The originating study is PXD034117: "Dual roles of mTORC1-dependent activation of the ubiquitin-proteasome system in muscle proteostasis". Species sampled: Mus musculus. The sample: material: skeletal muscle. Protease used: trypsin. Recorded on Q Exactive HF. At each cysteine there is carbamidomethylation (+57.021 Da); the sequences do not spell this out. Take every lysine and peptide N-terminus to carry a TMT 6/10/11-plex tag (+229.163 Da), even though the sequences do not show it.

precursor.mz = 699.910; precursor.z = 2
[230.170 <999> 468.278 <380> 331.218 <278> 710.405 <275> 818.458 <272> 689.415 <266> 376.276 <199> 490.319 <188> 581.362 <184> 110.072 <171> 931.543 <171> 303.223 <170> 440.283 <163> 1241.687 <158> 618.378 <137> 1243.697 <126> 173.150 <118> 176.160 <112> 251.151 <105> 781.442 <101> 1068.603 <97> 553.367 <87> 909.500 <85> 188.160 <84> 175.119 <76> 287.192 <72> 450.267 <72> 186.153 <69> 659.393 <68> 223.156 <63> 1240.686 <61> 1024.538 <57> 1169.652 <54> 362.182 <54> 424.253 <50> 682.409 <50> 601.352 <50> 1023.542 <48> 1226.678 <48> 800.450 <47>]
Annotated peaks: {"376.276": "y1", "490.319": "y2", "618.378": "y3", "689.415": "y4", "818.458": "y5", "931.543": "y6", "1068.603": "y7", "331.218": "b1", "468.278": "b2", "581.362": "b3", "710.405": "b4", "781.442": "b5", "909.500": "b6", "1023.542": "b7", "601.352": "y3-NH3", "800.450": "y5-H2O", "450.267": "b2-H2O", "303.223": "a1", "440.283": "a2", "553.367": "a3", "682.409": "a4", "223.156": "internal HL-CO", "251.151": "internal HL", "110.072": "imm(H)", "230.170": "whole tag", "1024.538": "b7 M+1"}
Sequence: THLEAQNK, 0.85; alternatively THIEAQNK, 0.10
Leucine and isoleucine cannot be told apart here.
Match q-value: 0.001
Precursor neutral mass: 1397.805 Da
Order not fixed by the main ion series: none